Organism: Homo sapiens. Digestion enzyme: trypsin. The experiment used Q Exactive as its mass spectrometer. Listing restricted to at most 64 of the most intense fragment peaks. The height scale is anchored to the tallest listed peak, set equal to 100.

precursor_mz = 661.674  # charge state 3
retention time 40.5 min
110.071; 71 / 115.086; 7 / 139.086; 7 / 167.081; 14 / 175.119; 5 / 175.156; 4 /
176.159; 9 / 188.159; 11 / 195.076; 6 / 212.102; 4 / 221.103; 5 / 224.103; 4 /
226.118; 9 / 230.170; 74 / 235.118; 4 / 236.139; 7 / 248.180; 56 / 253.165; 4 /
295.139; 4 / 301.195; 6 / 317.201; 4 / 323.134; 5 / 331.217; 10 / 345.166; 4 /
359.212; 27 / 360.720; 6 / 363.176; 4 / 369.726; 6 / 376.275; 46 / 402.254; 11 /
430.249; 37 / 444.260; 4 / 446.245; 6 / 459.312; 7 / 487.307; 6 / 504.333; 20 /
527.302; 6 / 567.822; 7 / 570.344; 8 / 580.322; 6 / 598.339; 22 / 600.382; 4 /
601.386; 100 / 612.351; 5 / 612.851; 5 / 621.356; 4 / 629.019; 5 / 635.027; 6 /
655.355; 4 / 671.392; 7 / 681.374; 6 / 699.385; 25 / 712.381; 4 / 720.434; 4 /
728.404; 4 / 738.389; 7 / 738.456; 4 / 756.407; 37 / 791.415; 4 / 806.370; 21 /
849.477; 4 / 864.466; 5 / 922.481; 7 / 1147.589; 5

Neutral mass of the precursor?
Subtract 1.00728 from the m/z and multiply the result by 3: 1982.000 Da.

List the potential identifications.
{"[TMT6plex]-EAPATGPS[Phospho]PQHPQK[TMT6plex]": "99%"}

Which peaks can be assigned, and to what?
376.28  y1 +K[TMT6plex]
504.33  y2 +Q
601.39  y3 +P
301.20  y3++
369.73  y4++ +H
359.21  b1 +[TMT6plex]-E
430.25  b2 +A
527.30  b3 +P
598.34  b4 +A
699.39  b5 +T
756.41  b6 +G
487.31  y2-NH3
720.43  y4-H2O
849.48  y5-NH3
728.40  y12-H3PO4++
681.37  b5-H2O
922.48  b8-H3PO4
1147.59  b10-H3PO4
331.22  a1
402.25  a2
570.34  a4
671.39  a5
629.02  p-H3PO4+++
226.12  int. PQ
235.12  int. HP
363.18  int. PQH
110.07  Imm-H
230.17  intact tag

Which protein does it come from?
Sharpin (SHARPIN, Q9H0F6), residues 305 to 318.

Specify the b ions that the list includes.
b1, b2, b3, b4, b5 and b6.

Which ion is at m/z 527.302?
Ion: b3. m/z: 527.302. Corresponds to the first 3 residues (EAP), charge 1+.